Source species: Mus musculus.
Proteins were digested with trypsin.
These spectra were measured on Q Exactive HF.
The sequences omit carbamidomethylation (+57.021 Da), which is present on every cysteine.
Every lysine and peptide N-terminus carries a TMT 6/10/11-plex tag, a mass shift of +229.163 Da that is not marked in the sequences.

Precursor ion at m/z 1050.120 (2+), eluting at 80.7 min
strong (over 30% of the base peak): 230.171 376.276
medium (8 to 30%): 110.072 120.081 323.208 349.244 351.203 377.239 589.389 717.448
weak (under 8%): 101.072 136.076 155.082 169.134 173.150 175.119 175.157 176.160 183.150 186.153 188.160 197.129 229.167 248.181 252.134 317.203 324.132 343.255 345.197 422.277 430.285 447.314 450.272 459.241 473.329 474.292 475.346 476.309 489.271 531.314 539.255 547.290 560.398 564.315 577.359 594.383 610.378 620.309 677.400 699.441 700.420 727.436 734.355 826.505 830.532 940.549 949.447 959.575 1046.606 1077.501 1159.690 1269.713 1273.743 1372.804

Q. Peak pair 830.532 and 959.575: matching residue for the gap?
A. A difference of 129.043 is observed; it matches glutamate (E), residue mass 129.043.

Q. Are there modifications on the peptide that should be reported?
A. No modification to report.

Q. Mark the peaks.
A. 376.276 (y1 +K); 475.346 (y2 +V); 589.389 (y3 +N); 717.448 (y4 +Q); 830.532 (y5 +I); 959.575 (y6 +E); 1046.606 (y7 +S); 1159.690 (y8 +L); 1273.743 (y9 +N); 1372.804 (y10 +V); 377.239 (b1 +F); 474.292 (b2 +P); 531.314 (b3 +G); 727.436 (b5 +PV); 826.505 (b6 +V); 940.549 (b7 +N); 1269.713 (b10 +LSE); 699.441 (y4-H2O); 700.420 (y4-NH3); 349.244 (a1); 252.134 (int(PGP)); 351.203 (int(PGPV)); 450.272 (int(PGPVV)); 564.315 (int(PGPVVN)); 101.072 (imm Q); 120.081 (imm F); 230.171 (intact tag)

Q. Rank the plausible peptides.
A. FPGPVVNLSEIQNVK (near certain, 99%)

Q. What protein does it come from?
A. Small muscular protein (Smpx, Q9DC77), residues 60 to 74.

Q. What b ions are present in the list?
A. b1, b2, b3, b5, b6, b7 and b10.

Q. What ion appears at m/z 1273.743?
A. The peak at m/z 1273.743 belongs to y9, i.e. the last 9 residues (NLSEIQNVK), charge 1+.